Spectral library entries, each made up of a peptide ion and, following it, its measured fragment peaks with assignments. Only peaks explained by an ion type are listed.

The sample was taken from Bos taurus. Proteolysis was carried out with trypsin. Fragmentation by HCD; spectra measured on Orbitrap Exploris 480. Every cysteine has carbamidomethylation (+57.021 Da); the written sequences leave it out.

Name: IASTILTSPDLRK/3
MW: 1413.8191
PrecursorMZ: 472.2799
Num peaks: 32
129.102 18 y1-18
130.086 8 y1-17
147.113 15 y1
157.133 57 a2
161.092 7 ST-28 internal
171.076 9 ST-18 internal
185.128 37 b2
187.144 17 TI-28 internal
189.087 13 ST internal
197.128 9 TI-18 internal
199.180 10 IL-28 internal
215.139 18 TI internal
227.175 8 IL internal
242.113 26 AST-18 internal
244.165 26 a3
260.124 8 AST internal
284.160 35 STI-18 internal
302.171 11 STI internal
314.692 21 y5^2
355.198 19 b4-18
358.208 7 y6^2
373.208 12 b4
416.298 55 y3
465.275 9 y8^2
468.282 7 b5-18
531.326 11 y4
628.377 48 y5
715.410 51 y6
816.457 100 y7
911.531 7 y8-18
929.541 71 y8
1042.627 9 y9
Estimated probability: 0.99

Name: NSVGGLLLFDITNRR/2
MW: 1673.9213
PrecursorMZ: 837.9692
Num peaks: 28
120.081 45 imm F
175.119 58 y1
197.128 24 IT-18 internal
202.082 43 b2
215.139 24 IT internal
228.134 37 GGL internal
283.140 13 b3-18
301.152 16 b3
341.219 14 GGLL internal
511.251 18 b6-17
517.792 15 y8^2
528.279 13 b6
624.334 15 b7-17
642.370 21 y5-17
659.395 80 y5
687.897 14 y12^2
737.427 26 y13^2
774.422 14 y6
780.945 17 y14^2
828.966 49 precursor-18^2
829.457 100 precursor-17^2
904.468 32 y7-17
921.494 21 y7
1017.551 34 y8-17
1034.574 14 y8
1130.642 29 y9-17
1357.757 31 y12-17
1374.785 22 y12
Estimated probability: 0.99

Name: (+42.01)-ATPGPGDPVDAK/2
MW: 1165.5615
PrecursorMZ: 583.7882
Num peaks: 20
129.102 100 y1-18
130.086 26 y1-17
147.113 62 y1
187.107 12 a2
200.139 49 y2-18
201.123 16 y2-17
218.150 49 y2
270.108 14 PGD internal
294.145 16 b3-18
333.177 15 y3
399.702 44 y8^2
424.182 37 PGPGD internal
476.740 40 y10^2
529.298 72 y5
581.255 12 PGDPVD internal
701.342 19 y7
735.332 18 b8
798.398 36 y8
855.421 59 y9
952.472 22 y10
Estimated probability: 0.99

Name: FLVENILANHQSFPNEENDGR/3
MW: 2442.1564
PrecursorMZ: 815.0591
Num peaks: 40
110.071 11 imm H
120.081 94 imm F
175.119 11 y1
185.165 19 LV-28 internal
200.139 6 NI-28 internal
201.123 11 VE-28 internal
212.103 7 PN internal
213.160 18 LV internal
228.134 7 NI internal
229.118 8 VE internal
232.140 38 y2
233.165 100 a2
244.093 9 EN internal
261.160 59 b2
343.161 13 VEN internal
357.176 9 ENI internal
360.227 7 b3
461.210 9 y4
465.699 9 y8^2
590.253 8 y5
715.308 12 y12^2
719.296 7 y6
772.329 6 y13^2
833.333 8 y7
864.389 12 y15^2
920.930 6 y16^2
930.391 64 y8
969.434 6 y17-17^2
977.953 10 y17^2
1033.957 12 y18-17^2
1042.472 16 y18^2
1077.458 16 y9
1083.501 7 y19-17^2
1092.010 23 y19^2
1164.489 35 y10
1275.528 6 y11-17
1292.549 19 y11
1429.607 8 y12
1543.653 8 y13
1614.688 9 y14
Estimated probability: 0.99